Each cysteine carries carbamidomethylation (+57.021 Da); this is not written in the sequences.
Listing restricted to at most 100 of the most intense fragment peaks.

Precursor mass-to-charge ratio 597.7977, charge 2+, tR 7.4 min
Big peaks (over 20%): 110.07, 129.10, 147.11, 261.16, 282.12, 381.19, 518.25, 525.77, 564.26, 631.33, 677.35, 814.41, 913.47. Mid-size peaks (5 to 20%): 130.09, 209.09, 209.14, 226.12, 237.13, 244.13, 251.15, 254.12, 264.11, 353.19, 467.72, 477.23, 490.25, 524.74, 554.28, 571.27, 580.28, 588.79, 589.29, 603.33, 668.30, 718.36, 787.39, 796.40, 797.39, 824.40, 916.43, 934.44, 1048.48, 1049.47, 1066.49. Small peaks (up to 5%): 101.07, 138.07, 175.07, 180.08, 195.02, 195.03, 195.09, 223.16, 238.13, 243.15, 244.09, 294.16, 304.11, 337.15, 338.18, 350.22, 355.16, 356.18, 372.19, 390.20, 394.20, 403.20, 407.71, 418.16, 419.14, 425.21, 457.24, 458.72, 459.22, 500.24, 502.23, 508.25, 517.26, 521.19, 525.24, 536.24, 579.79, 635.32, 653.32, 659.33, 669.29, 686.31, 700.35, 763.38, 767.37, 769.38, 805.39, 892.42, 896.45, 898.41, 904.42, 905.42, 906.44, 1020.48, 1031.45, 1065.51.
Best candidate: SGHVHLSSENK (almost certain)
Formula: C49H79N17O18
Calculated monoisotopic mass: 1193.5789 Da
Backbone bonds with an ion: 10 of 10
Organism: Homo sapiens
Neutral mass: 1193.581 Da
Order not shown by the fragments: none
Explained peaks: 110.07 [imm H], 129.10 [y1-H2O], 130.09 [y1-NH3], 147.11 [y1], 175.07 [internal SS], 195.09 [internal GH], 209.14 [internal HV-CO], 223.16 [internal HL-CO], 237.13 [internal HV], 243.15 [y2-H2O], 244.09 [internal EN], 244.13 [y2-NH3], 251.15 [internal HL], 254.12 [a3], 261.16 [y2], 264.11 [b3-H2O], 282.12 [b3], 294.16 [internal GHV], 304.11 [internal SSE], 338.18 [internal HLS], 350.22 [internal VHL], 353.19 [a4], 372.19 [y3-H2O], 381.19 [b4], 390.20 [y3], 394.20 [b8-H2O++], 403.20 [b8++], 407.71 [y7++], 418.16 [internal SSEN], 425.21 [internal HLSS], 457.24 [y8++], 458.72 [b9-H2O++], 459.22 [y4-H2O], 467.72 [b9++], 477.23 [y4], 490.25 [a5], 500.24 [b5-H2O], 517.26 [y9-NH3++], 518.25 [b5], 524.74 [b10++], 525.77 [y9++], 554.28 [y10++], 564.26 [y5], 588.79 [p-H2O++], 589.29 [p-NH3++], 603.33 [a6], 631.33 [b6], 659.33 [y6-H2O], 677.35 [y6], 700.35 [b7-H2O], 718.36 [b7], 787.39 [b8-H2O], 796.40 [y7-H2O], 797.39 [y7-NH3], 805.39 [b8], 814.41 [y7], 896.45 [y8-NH3], 906.44 [a9], 913.47 [y8], 916.43 [b9-H2O], 934.44 [b9], 1020.48 [a10], 1031.45 [b10-NH3], 1048.48 [b10]

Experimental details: The specimen is from Homo sapiens. Note that fragmentation was by HCD.